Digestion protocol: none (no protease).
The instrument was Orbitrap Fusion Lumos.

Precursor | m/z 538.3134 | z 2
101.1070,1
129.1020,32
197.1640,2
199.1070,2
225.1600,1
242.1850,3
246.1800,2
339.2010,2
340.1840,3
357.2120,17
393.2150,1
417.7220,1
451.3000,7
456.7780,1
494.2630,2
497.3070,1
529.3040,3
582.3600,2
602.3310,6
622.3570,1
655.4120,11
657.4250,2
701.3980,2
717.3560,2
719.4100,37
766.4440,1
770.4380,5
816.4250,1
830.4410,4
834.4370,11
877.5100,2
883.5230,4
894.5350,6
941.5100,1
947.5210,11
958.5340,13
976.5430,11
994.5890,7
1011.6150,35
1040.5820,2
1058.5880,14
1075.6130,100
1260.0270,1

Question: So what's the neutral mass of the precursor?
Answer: The value is 1074.612 Da, the product of (m/z − 1.00728) and 2.

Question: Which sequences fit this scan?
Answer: KLDPKTM(ox)KV
Confidence: 99%

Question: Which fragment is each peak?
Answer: 101.1070 a1, 225.1600 b2-NH3, 242.1850 b2, 246.1800 y2, 339.2010 b3-H2O, 340.1840 b3-NH3, 357.2120 b3, 393.2150 y3, 417.7220 y7^2+, 494.2630 y4, 529.3040 prec-H2O^2+, 582.3600 b5, 602.3310 internal-PKTM(ox)K, 622.3570 y5, 655.4120 y6-CH4SO, 701.3980 y6-H2O, 719.4100 y6, 766.4440 b7-CH4SO, 770.4380 y7-CH4SO, 816.4250 y7-H2O, 830.4410 b7, 834.4370 y7, 883.5230 y8-CH4SO, 894.5350 b8-CH4SO, 941.5100 b8-NH3, 947.5210 y8, 958.5340 b8, 1075.6130 prec

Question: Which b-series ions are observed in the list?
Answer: b2, b3, b5, b7 and b8.

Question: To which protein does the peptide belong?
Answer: Cell division cycle and apoptosis regulator protein 1 (CCAR1, Q8IX12, Homo sapiens), residues 633 to 641.

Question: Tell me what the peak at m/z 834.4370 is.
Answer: The identity of the m/z 834.4370 peak is y7: the last 7 residues (DPKTMKV), charge 1+.

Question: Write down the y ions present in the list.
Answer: y2, y3, y4, y5, y6, y7 and y8.